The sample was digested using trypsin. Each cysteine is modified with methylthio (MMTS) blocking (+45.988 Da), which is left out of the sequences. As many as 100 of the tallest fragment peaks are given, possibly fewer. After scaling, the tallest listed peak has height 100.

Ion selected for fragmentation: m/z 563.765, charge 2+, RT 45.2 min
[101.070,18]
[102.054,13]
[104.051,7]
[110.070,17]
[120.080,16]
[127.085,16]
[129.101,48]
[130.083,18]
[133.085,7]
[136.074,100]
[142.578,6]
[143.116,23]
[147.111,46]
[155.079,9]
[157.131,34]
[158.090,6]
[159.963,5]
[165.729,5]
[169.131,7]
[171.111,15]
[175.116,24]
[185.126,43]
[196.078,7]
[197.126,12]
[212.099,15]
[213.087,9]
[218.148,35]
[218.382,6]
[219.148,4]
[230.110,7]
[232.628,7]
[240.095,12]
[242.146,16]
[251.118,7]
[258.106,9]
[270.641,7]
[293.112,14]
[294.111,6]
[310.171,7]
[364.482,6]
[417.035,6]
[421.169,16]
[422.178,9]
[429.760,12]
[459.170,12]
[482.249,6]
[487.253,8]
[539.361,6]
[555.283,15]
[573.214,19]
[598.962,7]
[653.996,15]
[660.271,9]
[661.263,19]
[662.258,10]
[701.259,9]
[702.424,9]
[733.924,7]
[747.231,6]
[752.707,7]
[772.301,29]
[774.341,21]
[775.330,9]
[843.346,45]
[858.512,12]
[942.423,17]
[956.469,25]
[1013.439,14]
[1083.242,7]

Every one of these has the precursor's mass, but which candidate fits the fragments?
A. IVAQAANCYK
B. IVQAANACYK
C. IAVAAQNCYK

C, IAVAAQNCYK. Looking at matched b and y ions, we get 7 for A, 4 for B and 10 for C.

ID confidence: near certain, 99%
Peaks accounted for:
| m/z | ion |
|---|---|
| 147.111 | y1 |
| 310.171 | y2 |
| 459.170 | y3 |
| 573.214 | y4 |
| 701.259 | y5 |
| 772.301 | y6 |
| 843.346 | y7 |
| 422.178 | y7²⁺ |
| 942.423 | y8 |
| 1013.439 | y9 |
| 185.126 | b2 |
| 129.101 | y1-H2O |
| 130.083 | y1-NH3 |
| 157.131 | a2 |
| 242.146 | internal AVA |
| 101.070 | Imm-Q |
| 136.074 | Imm-Y |